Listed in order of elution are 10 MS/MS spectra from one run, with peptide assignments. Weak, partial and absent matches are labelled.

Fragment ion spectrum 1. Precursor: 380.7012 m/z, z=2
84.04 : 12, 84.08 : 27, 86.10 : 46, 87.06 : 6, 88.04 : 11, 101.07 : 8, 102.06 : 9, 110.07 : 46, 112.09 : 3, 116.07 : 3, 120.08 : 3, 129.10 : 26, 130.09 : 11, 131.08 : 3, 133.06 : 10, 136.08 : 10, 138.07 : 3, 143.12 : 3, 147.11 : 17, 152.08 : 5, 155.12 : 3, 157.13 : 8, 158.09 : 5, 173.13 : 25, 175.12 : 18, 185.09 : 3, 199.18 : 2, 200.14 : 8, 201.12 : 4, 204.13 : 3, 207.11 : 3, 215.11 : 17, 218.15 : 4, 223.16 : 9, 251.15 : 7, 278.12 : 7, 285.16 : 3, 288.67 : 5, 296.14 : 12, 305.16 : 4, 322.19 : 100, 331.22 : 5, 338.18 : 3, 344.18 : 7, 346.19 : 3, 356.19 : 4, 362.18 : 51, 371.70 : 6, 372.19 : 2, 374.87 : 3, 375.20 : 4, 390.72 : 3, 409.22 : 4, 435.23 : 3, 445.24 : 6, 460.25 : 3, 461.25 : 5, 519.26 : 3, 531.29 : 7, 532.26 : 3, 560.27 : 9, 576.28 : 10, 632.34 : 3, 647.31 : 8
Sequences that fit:
1. LADASQR (likely)
Fragment annotation:
| m/z | ion |
|---|---|
| 86.10 | imm(L/I) |
| 175.12 | y1 |
| 84.04 | imm(Q-NH3) |
| 88.04 | imm(D) |
| 576.28 | y5 |
| 647.31 | y6 |
| 101.07 | imm(Q) |
| 157.13 | a2 |
| 371.70 | prec-H2O^2 |
| 461.25 | y4 |
| 158.09 | y1-NH3 |
| 112.09 | imm(R-NH3) |
| 372.19 | prec-NH3^2 |

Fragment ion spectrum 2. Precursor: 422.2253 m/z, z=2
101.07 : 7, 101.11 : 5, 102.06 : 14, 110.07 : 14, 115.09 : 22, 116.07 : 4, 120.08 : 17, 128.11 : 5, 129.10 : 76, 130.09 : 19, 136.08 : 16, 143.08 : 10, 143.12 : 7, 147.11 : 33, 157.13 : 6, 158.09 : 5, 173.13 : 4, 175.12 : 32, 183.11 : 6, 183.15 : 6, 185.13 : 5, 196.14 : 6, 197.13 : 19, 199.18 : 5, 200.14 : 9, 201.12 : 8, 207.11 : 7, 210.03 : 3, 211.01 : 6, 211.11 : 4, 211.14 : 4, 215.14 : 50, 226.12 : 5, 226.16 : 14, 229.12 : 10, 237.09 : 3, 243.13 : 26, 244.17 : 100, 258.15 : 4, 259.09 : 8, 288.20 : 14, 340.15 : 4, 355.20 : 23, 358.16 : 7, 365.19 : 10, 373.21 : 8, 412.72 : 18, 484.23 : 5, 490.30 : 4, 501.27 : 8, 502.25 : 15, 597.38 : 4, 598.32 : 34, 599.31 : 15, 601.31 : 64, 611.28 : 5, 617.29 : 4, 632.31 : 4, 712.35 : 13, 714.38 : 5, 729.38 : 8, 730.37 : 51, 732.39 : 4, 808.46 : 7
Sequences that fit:
1. IEVEEPK (probable)
2. LEVEEPK (unlikely)
Leucine and isoleucine cannot be told apart here.
Modifications: none | Monoisotopic mass: 842.4385 Da | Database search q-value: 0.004
Fragment annotation (top candidate):
| m/z | ion |
|---|---|
| 244.17 | y2 |
| 129.10 | y1-H2O |
| 601.31 | y5 |
| 730.37 | y6 |
| 215.14 | a2 |
| 147.11 | y1 |
| 243.13 | b2 |
| 355.20 | y3-H2O |
| 130.09 | y1-NH3 |
| 502.25 | y4 |
| 102.06 | imm(E) |
| 226.16 | y2-H2O |
| 712.35 | y6-H2O |
| 229.12 | EV internal |
| 259.09 | EE internal |
| 373.21 | y3 |
| 201.12 | EV-CO internal |
| 358.16 | EVE internal |
| 101.11 | imm(K) |
| 211.11 | EV-H2O internal |
| 340.15 | EVE-H2O internal |

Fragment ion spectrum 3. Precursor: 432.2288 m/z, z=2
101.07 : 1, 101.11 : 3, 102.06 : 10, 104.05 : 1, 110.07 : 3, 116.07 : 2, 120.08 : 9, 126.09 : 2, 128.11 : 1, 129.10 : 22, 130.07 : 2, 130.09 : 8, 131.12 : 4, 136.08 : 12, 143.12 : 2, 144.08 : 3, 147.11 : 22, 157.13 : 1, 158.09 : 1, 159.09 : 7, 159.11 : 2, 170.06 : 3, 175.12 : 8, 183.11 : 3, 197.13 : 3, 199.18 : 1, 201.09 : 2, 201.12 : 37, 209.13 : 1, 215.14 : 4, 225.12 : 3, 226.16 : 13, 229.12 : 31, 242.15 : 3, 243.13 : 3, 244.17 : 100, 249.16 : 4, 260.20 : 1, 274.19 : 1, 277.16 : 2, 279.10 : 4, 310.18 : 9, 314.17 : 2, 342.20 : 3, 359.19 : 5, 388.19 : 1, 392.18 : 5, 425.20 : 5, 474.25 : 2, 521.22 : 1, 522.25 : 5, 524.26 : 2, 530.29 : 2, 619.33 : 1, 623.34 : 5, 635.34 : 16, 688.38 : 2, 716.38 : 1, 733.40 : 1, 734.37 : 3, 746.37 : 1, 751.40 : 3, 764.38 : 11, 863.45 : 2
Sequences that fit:
1. VELYDPK (probable)
Modifications: none | Monoisotopic mass: 862.4436 Da | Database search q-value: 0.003 | Protein match: Transmembrane emp24 protein transport domain containing 9 (733126, Q1HPQ2) | Location: 50-56
Fragment annotation:
| m/z | ion |
|---|---|
| 244.17 | y2 |
| 201.12 | a2 |
| 229.12 | b2 |
| 147.11 | y1 |
| 129.10 | y1-H2O |
| 635.34 | y5 |
| 226.16 | y2-H2O |
| 136.08 | imm(Y) |
| 764.38 | y6 |
| 102.06 | imm(E) |
| 130.09 | y1-NH3 |
| 359.19 | y3 |
| 279.10 | YD internal |
| 249.16 | LY-CO internal |
| 215.14 | EL-CO internal |
| 101.11 | imm(K) |
| 342.20 | b3 |
| 225.12 | EL-H2O internal |
| 243.13 | EL internal |
| 277.16 | LY internal |
| 863.45 | prec |
| 746.37 | y6-H2O |

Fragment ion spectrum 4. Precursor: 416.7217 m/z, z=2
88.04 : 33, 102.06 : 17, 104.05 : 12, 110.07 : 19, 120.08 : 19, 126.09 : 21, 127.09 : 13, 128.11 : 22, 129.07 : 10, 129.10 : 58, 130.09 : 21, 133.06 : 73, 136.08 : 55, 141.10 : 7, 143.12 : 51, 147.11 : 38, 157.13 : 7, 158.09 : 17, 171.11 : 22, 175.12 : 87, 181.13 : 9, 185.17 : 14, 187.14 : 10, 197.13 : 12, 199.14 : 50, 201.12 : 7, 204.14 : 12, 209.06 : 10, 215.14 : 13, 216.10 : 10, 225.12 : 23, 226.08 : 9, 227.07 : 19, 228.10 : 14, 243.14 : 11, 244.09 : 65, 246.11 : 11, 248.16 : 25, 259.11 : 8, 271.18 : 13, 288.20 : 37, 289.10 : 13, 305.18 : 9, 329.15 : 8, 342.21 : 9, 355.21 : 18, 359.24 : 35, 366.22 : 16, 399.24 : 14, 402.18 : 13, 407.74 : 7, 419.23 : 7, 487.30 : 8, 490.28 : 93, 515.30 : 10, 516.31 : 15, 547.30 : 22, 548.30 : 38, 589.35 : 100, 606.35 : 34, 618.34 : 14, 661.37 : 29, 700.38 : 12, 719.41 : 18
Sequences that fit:
1. NEVETLK (unlikely)
Fragment annotation:
| m/z | ion |
|---|---|
| 589.35 | y5 |
| 490.28 | y4 |
| 244.09 | b2 |
| 129.10 | y1-H2O |
| 147.11 | y1 |
| 130.09 | y1-NH3 |
| 227.07 | b2-NH3 |
| 102.06 | imm(E) |
| 700.38 | y6-H2O |
| 216.10 | a2 |
| 226.08 | b2-H2O |

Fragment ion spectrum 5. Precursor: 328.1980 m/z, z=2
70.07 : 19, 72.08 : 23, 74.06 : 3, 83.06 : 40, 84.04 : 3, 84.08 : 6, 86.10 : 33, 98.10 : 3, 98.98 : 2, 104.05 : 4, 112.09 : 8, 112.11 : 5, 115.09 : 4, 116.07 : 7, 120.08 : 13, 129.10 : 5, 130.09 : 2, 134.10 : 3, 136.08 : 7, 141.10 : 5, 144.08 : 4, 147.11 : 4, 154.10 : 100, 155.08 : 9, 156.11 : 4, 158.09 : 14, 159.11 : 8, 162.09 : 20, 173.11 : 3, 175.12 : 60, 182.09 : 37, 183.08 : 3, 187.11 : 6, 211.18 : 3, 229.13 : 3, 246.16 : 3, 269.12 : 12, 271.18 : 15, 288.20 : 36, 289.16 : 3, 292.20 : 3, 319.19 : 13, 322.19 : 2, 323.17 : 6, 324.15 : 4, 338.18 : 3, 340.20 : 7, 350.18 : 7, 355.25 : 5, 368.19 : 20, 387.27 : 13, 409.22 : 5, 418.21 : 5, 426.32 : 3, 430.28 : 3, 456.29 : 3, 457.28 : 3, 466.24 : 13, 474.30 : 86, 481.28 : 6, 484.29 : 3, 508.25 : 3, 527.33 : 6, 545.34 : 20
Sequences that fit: no confident match

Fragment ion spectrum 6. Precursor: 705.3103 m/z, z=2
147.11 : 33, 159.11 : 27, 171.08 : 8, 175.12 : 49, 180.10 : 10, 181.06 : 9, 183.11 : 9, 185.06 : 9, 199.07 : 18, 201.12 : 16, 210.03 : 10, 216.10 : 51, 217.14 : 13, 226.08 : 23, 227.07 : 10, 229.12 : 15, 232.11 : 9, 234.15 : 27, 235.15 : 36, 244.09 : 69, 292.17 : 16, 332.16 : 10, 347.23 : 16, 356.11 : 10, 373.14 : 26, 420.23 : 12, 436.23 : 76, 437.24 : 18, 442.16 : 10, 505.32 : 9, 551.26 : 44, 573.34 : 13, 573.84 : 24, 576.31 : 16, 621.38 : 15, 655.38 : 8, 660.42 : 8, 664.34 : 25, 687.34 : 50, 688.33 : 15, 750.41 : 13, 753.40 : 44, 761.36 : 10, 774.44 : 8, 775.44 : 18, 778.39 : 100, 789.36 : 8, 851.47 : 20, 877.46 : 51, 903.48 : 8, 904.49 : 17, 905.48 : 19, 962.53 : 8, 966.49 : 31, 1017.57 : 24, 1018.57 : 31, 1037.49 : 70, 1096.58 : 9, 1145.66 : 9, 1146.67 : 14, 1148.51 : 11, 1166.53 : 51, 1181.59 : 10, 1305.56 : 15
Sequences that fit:
1. NEEC(cam)VNIDGGFR (confident)
Modifications: carbamidomethylation on C4 | Monoisotopic mass: 1408.6041 Da | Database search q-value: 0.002 | Protein match: EGF-like domain-containing protein (A0A8R2R6G7) | Location: 900-911
Fragment annotation:
| m/z | ion |
|---|---|
| 778.39 | y7 |
| 436.23 | y4 |
| 1037.49 | y9 |
| 244.09 | b2 |
| 1166.53 | y10 |
| 877.46 | y8 |
| 216.10 | a2 |
| 175.12 | y1 |
| 551.26 | y5 |
| 373.14 | b3 |
| 664.34 | y6 |
| 226.08 | b2-H2O |
| 201.12 | ID-CO internal |
| 229.12 | ID internal |
| 1148.51 | y10-H2O |
| 761.36 | y7-NH3 |
| 227.07 | b2-NH3 |
| 356.11 | b3-NH3 |

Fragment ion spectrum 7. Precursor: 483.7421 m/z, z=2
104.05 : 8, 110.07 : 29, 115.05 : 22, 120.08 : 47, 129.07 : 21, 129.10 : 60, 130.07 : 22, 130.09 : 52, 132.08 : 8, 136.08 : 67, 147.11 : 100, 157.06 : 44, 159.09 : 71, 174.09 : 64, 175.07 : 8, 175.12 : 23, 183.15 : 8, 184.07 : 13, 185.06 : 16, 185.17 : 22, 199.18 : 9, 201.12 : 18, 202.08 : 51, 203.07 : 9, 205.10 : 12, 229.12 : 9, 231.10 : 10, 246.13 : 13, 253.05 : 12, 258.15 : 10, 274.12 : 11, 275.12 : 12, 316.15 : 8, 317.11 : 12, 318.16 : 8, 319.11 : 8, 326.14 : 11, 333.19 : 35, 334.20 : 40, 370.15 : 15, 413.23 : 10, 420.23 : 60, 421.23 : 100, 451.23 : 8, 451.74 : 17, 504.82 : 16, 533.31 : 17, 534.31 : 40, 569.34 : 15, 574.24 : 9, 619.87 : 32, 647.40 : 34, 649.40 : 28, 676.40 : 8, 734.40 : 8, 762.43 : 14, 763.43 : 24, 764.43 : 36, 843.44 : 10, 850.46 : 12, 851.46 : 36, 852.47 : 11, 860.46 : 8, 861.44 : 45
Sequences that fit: none found

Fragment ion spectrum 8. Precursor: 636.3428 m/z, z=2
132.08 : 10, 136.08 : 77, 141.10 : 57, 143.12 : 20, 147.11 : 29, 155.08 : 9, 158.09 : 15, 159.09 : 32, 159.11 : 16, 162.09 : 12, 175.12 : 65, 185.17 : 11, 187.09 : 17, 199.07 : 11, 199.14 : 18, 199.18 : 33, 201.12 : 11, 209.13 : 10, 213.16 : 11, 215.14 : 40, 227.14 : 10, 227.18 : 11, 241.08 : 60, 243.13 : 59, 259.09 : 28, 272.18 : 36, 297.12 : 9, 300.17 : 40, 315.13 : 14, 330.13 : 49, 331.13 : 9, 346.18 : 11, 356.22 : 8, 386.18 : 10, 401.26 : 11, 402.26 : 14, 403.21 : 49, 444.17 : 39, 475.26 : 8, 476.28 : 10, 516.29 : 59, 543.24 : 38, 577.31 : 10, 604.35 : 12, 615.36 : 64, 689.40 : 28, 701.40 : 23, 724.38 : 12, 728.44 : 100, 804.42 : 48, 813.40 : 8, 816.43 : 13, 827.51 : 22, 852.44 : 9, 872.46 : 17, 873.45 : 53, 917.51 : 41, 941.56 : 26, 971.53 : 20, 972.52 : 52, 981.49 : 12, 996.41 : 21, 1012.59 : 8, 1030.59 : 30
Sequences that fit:
1. WLAEANEALVR (possible)
Fragment annotation:
| m/z | ion |
|---|---|
| 175.12 | y1 |
| 972.52 | y9 |
| 300.17 | b2 |
| 272.18 | a2 |
| 159.09 | imm(W) |
| 701.40 | y6 |
| 158.09 | y1-NH3 |
Probable co-eluting peptide: IEIIDTITQAR [z=2] - b2 243.13, b3 356.22, y4 475.26, y6 689.40, y7 804.42, y8 917.51, y9 1030.59

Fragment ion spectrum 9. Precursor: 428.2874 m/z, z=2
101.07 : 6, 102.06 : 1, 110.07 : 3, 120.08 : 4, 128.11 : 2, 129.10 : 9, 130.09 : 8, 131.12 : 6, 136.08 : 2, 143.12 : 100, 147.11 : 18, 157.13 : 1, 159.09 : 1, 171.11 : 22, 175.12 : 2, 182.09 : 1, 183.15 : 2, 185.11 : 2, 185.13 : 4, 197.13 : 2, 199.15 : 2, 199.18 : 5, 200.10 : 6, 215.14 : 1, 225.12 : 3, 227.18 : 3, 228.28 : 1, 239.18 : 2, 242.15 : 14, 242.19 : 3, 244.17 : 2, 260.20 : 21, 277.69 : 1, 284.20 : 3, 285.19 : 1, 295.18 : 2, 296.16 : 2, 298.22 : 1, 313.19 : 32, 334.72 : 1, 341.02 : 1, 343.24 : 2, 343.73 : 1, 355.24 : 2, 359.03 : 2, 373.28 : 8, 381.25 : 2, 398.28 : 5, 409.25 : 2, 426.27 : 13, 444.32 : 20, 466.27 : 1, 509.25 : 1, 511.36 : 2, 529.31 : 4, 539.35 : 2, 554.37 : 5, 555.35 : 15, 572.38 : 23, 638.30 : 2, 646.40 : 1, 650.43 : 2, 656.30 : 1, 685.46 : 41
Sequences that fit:
1. GLLQAILK (probable)
Modifications: none | Monoisotopic mass: 854.5589 Da | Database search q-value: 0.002
Fragment annotation:
| m/z | ion |
|---|---|
| 143.12 | a2 |
| 685.46 | y6 |
| 313.19 | LQA internal |
| 572.38 | y5 |
| 171.11 | b2 |
| 260.20 | y2 |
| 444.32 | y4 |
| 147.11 | y1 |
| 555.35 | y5-NH3 |
| 242.15 | LQ internal |
| 426.27 | LLQA internal |
| 129.10 | y1-H2O |
| 373.28 | y3 |
| 130.09 | y1-NH3 |
| 101.07 | imm(Q) |
| 200.10 | QA internal |
| 199.18 | LL-CO internal |
| 185.13 | AI internal |
| 284.20 | b3 |
| 227.18 | LL internal |
| 242.19 | y2-H2O |
| 343.24 | y6^2 |
| 355.24 | LLQ internal |
| 157.13 | AI-CO internal |
| 466.27 | b5-NH3 |
| 334.72 | y6-NH3^2 |

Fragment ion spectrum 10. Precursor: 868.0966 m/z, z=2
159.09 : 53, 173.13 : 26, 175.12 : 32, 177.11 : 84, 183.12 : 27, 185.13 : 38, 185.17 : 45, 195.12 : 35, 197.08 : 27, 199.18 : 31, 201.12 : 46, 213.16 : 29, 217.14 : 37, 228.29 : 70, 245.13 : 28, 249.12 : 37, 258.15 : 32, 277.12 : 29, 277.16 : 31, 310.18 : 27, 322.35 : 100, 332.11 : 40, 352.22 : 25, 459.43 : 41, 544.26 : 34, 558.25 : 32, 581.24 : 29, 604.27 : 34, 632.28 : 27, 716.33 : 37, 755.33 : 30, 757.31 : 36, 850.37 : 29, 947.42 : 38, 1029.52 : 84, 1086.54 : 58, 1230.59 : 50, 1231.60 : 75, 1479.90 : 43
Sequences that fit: unknown

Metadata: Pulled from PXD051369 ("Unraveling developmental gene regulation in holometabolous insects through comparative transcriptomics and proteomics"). The specimen is from Bombyx mori. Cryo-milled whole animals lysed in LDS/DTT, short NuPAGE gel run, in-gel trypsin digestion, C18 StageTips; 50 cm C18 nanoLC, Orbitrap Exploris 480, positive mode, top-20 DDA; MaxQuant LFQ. Protease for the digest: trypsin. The measurements used Orbitrap Exploris 480 as the mass spectrometer and HCD for fragmentation.